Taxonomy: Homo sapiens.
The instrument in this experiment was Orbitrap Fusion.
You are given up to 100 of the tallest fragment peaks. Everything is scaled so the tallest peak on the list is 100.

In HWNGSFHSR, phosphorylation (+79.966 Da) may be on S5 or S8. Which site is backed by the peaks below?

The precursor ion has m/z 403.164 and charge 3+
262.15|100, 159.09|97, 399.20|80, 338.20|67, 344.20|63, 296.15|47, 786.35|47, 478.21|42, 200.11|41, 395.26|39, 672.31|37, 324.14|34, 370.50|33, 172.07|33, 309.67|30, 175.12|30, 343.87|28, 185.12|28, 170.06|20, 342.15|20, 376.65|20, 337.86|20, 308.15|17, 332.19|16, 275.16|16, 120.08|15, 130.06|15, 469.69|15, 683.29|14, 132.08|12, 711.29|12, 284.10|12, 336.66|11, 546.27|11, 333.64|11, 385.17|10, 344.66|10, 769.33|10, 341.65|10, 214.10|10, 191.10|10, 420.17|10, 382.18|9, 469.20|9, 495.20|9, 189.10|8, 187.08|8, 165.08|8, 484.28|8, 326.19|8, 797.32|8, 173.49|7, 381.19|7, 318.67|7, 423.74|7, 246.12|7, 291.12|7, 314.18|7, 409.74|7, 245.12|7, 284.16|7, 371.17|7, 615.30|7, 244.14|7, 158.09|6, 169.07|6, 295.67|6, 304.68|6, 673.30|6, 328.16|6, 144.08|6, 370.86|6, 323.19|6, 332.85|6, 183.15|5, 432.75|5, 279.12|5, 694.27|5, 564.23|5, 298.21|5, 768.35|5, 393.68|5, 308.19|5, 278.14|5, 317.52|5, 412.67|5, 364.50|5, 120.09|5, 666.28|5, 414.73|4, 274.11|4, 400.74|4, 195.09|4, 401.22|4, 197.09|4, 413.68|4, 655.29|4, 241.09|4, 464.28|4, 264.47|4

The ion evidence from y3^2 at 200.11, y2 at 262.15 and y3 at 399.20 matches a modified S5 and not a modification on S8. Position of the modification: S5. Written out: HWNGS(ph)FHSR.

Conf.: 0.99
Assignments:
120.08	Imm-F
158.09	y1-17
159.09	Imm-W
172.07	internal NG
175.12	y1
191.10	y3-18^2
200.11	y3^2
244.14	y2-18
245.12	y2-17
262.15	y2
296.15	a2
308.15	y5-98^2
324.14	b2
336.66	y6-98^2
370.50	precursor-98^3
381.19	y3-18
382.18	y3-17
393.68	y7-98^2
399.20	y3
420.17	b3-18
495.20	b4
546.27	y4
564.23	b5-98
615.30	y5-98
672.31	y6-98
711.29	b6-98
786.35	y7-98